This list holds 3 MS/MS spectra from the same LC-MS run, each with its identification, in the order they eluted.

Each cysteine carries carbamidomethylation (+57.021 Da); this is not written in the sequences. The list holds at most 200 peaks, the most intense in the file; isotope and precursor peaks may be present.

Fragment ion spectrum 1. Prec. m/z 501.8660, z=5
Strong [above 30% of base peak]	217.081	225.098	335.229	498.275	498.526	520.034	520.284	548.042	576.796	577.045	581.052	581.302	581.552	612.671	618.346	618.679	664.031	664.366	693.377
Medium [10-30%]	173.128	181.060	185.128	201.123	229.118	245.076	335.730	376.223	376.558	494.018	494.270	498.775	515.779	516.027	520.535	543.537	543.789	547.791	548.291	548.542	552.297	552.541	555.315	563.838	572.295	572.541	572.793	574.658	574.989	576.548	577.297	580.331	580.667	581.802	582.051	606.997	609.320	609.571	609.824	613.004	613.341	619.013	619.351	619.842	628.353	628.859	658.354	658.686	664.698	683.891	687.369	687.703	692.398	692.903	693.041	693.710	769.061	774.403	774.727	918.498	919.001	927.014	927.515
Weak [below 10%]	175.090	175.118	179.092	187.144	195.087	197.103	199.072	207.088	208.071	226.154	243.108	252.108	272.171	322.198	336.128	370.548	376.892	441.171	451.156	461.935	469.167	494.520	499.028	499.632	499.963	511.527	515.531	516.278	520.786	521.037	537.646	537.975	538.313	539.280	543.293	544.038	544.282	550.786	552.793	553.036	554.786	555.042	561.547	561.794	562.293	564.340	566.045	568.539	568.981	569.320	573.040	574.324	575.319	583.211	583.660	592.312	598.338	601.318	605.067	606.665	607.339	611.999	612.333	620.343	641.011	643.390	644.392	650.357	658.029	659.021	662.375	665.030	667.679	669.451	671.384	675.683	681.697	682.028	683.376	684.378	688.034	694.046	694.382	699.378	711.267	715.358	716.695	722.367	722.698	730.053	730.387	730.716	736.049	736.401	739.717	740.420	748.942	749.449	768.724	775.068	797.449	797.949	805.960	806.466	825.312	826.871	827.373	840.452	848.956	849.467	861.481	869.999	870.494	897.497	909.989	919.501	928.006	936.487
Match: ALDESHNQNLKEWRDKLRPR, 0.99
Fragment assignments: 175.118 y1 | 185.128 b2 | 272.171 y2 | 335.229 y5 2+ | 335.730 y5 2+ M+1 | 376.223 y8 3+ | 376.558 y8 3+ M+1 | 376.892 y8 3+ M+2 | 461.935 y10 3+ | 469.167 internal DESH | 499.632 y11 3+ | 499.963 y11 3+ M+1 | 537.646 y12 3+ | 555.315 y8-NH3 2+ | 580.331 y13 3+ | 580.667 y13 3+ M+1 | 618.346 y14 3+ | 618.679 y14 3+ M+1 | 619.013 y14 3+ M+2 | 619.351 y14 3+ M+3 | 619.842 y9-NH3 2+ | 620.343 y9-NH3 2+ M+1 | 628.353 y9 2+ | 628.859 y9 2+ M+1 | 664.031 y15 3+ | 664.366 y15 3+ M+1 | 664.698 y15 3+ M+2 | 665.030 y15 3+ M+3 | 669.451 y5 | 683.891 y10-NH3 2+ | 692.398 y10 2+ | 692.903 y10 2+ M+1 | 693.041 y16 3+ | 693.377 y16 3+ M+1 | 693.710 y16 3+ M+2 | 694.046 y16 3+ M+3 | 736.049 y17 3+ | 748.942 y11 2+ | 749.449 y11 2+ M+1 | 774.403 y18 3+ | 797.449 y12-NH3 2+ | 797.949 y12-NH3 2+ M+1 | 805.960 y12 2+ | 806.466 y12 2+ M+1 | 861.481 y13-NH3 2+ | 869.999 y13 2+ | 870.494 y13 2+ M+1 | 918.498 y14-NH3 2+ | 919.001 y14-NH3 2+ M+1 | 919.501 y14-NH3 2+ M+2 | 927.014 y14 2+ | 927.515 y14 2+ M+1

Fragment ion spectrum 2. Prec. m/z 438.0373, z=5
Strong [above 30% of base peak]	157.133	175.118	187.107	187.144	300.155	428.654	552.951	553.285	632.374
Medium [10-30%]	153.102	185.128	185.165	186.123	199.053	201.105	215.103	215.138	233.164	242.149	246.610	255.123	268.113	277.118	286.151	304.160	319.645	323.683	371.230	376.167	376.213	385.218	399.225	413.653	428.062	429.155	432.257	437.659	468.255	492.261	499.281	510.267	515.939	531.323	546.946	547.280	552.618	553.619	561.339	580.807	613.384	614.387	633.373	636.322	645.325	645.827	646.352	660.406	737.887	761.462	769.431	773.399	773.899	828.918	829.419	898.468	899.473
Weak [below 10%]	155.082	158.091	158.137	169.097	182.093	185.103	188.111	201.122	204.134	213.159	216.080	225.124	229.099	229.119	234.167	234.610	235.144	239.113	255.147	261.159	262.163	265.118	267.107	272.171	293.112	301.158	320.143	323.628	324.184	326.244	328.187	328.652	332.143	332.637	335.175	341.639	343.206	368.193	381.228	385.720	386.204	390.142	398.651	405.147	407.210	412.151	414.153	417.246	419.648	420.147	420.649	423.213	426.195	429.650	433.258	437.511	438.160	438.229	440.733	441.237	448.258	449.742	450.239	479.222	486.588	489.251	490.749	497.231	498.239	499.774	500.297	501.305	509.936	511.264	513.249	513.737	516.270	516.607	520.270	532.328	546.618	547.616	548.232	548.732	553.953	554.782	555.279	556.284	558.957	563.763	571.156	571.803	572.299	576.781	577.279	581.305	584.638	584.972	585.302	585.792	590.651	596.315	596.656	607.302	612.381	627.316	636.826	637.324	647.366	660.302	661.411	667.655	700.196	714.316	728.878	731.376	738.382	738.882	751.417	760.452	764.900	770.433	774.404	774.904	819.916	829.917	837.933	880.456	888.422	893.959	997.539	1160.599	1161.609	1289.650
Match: ALDVIQAGKEYVEHTVKER isolated at M+1, 0.90
Fragment assignments: 157.133 a2 | 158.091 y1-NH3 | 158.137 a2 M+1 | 175.118 y1 | 185.128 b2 | 185.165 internal VI-CO | 186.123 internal GK | 187.107 internal DV-CO | 188.111 internal DV-CO M+1 | 201.122 internal TV | 213.159 internal VI | 215.103 internal DV | 229.119 internal LD | 239.113 internal HT | 242.149 internal IQ | 265.118 internal EY-CO | 267.107 internal EH | 286.151 y2-H2O | 293.112 internal EY | 300.155 b3 | 301.158 b3 M+1 | 304.160 y2 | 328.187 internal LDV | 371.230 a4 | 376.213 y6-H2O 2+ | 385.218 y6 2+ | 385.720 y6 2+ M+1 | 386.204 internal AGKE | 399.225 b4 | 432.257 y3 | 433.258 y3 M+1 | 440.733 y7-H2O 2+ | 441.237 y7-H2O 2+ M+1 | 449.742 y7 2+ | 450.239 y7 2+ M+1 | 492.261 y12 3+ | 499.281 y8 2+ | 515.939 y13 3+ | 516.270 y13 3+ M+1 | 516.607 y13 3+ M+2 | 531.323 y4 | 532.328 y4 M+1 | 571.803 y9-H2O 2+ | 572.299 y9-NH3 2+ | 580.807 y9 2+ | 581.305 y9 2+ M+1 | 596.315 y15 3+ | 632.374 y5 | 633.373 y5 M+1 | 636.322 y10-H2O 2+ | 636.826 y10-H2O 2+ M+1 | 637.324 y10-H2O 2+ M+2 | 645.325 y10 2+ | 645.827 y10 2+ M+1 | 728.878 y12-H2O 2+ | 737.887 y12 2+ | 738.382 y12 2+ M+1 | 738.882 y12 2+ M+2 | 751.417 y6-H2O | 764.900 y13-NH3 2+ | 769.431 y6 | 770.433 y6 M+1 | 773.399 y13 2+ | 773.899 y13 2+ M+1 | 774.404 y13 2+ M+2 | 774.904 y13 2+ M+3 | 828.918 y14-NH3 2+ | 829.419 y14-NH3 2+ M+1 | 829.917 y14-NH3 2+ M+2 | 880.456 y7-H2O | 898.468 y7 | 899.473 y7 M+1 | 997.539 y8 | 1160.599 y9 | 1161.609 y9 M+1 | 1289.650 y10

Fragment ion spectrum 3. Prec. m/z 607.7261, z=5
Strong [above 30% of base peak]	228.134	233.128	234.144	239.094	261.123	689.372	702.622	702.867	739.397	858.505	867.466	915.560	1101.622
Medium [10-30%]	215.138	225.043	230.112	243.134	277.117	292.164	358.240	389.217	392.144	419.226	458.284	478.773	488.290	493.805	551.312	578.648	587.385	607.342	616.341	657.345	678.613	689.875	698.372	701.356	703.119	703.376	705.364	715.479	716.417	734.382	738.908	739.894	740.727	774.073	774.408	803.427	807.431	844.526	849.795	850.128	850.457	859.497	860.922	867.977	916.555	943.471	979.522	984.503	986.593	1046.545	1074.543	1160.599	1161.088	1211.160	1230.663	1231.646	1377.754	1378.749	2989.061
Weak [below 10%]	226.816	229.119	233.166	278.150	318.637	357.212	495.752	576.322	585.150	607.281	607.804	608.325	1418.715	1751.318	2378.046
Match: NLPYKVTQDELKEVFEDAAEIRLVSK, 0.99
Fragment assignments: 215.138 y4-NH3 2+ | 228.134 b2 | 229.119 internal EV | 230.112 internal TQ | 233.128 internal PY-CO | 234.144 y2 | 243.134 internal EL | 261.123 internal PY | 277.117 internal FE | 292.164 internal YK | 357.212 internal KEV | 358.240 y6 2+ | 389.217 internal PYK | 392.144 internal FED | 458.284 y8 2+ | 493.805 y9 2+ | 551.312 y10 2+ | 578.648 y15 3+ | 616.341 b5 | 689.372 y12 2+ | 689.875 y12 2+ M+1 | 698.372 b6-NH3 | 715.479 y6 | 738.908 y13 2+ | 774.073 y20 3+ | 774.408 y20 3+ M+1 | 803.427 y14 2+ | 844.526 y7 | 849.795 y22 3+ | 850.128 y22 3+ M+1 | 850.457 y22 3+ M+2 | 867.466 y15 2+ | 915.560 y8 | 979.522 y17-H2O 2+ | 986.593 y9 | 1101.622 y10 | 1160.599 y20 2+ | 1230.663 y11 | 1377.754 y12 | 1378.749 y12 M+1

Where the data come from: The sample was prepared from Homo sapiens. Proteolysis: trypsin. Fragmentation mode: HCD.